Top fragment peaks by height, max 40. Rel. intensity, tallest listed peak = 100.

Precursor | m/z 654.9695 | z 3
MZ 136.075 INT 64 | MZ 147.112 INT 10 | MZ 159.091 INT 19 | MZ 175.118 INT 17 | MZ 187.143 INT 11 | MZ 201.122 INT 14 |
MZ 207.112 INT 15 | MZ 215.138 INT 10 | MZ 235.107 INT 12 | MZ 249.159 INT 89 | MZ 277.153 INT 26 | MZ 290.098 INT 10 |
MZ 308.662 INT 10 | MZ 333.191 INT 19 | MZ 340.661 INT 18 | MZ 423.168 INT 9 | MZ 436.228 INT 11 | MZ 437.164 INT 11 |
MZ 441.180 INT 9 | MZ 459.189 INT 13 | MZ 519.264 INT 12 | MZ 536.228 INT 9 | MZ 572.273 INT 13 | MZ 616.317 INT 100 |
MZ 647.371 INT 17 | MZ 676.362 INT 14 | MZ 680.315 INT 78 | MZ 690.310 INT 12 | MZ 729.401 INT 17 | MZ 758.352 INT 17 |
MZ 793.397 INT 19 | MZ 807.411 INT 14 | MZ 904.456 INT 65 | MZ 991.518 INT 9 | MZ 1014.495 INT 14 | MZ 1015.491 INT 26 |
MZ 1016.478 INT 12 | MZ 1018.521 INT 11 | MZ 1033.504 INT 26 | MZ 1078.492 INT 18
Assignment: FSSDVATIDSM[+15.9949]LPM[+15.9949]NFR, 90%
Formula: C84H131N21O29S2 | Calculated mass: 1961.8863 Da | Mass error: +0.2 ppm | Intensity explained: 41% | Backbone bonds with an ion: 7 of 16
Peak annotations:
MZ 136.075 INT 64 [?] | MZ 147.112 INT 10 [?] | MZ 159.091 INT 19 [?] | MZ 175.118 INT 17 [y1] | MZ 187.143 INT 11 [?] | MZ 201.122 INT 14 [?] |
MZ 207.112 INT 15 [a2] | MZ 215.138 INT 10 [?] | MZ 235.107 INT 12 [b2] | MZ 249.159 INT 89 [?] | MZ 277.153 INT 26 [?] | MZ 290.098 INT 10 [int. SSD] |
MZ 308.662 INT 10 [y5-CH4SO++] | MZ 333.191 INT 19 [?] | MZ 340.661 INT 18 [y5++] | MZ 423.168 INT 9 [?] | MZ 436.228 INT 11 [y3] | MZ 437.164 INT 11 [b4] |
MZ 441.180 INT 9 [?] | MZ 459.189 INT 13 [?] | MZ 519.264 INT 12 [y4-CH4SO] | MZ 536.228 INT 9 [b5] | MZ 572.273 INT 13 [?] | MZ 616.317 INT 100 [y5-CH4SO] |
MZ 647.371 INT 17 [?] | MZ 676.362 INT 14 [?] | MZ 680.315 INT 78 [y5] | MZ 690.310 INT 12 [b7-H2O] | MZ 729.401 INT 17 [y6-CH4SO] | MZ 758.352 INT 17 [?] |
MZ 793.397 INT 19 [y6] | MZ 807.411 INT 14 [?] | MZ 904.456 INT 65 [?] | MZ 991.518 INT 9 [?] | MZ 1014.495 INT 14 [?] | MZ 1015.491 INT 26 [?] |
MZ 1016.478 INT 12 [?] | MZ 1018.521 INT 11 [?] | MZ 1033.504 INT 26 [?] | MZ 1078.492 INT 18 [y9-CH4SO]

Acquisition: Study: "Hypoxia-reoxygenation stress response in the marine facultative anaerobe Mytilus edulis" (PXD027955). Taxon: Mytilus edulis. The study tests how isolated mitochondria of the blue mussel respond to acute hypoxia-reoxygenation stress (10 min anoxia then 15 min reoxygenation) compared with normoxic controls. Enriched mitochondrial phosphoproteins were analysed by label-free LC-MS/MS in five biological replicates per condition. Recorded for this sample: material: digestive gland mitochondria; extract: phosphoprotein enrichment; treatment: normoxic control. Enzymatic digestion was performed using trypsin. These spectra were measured on Q Exactive.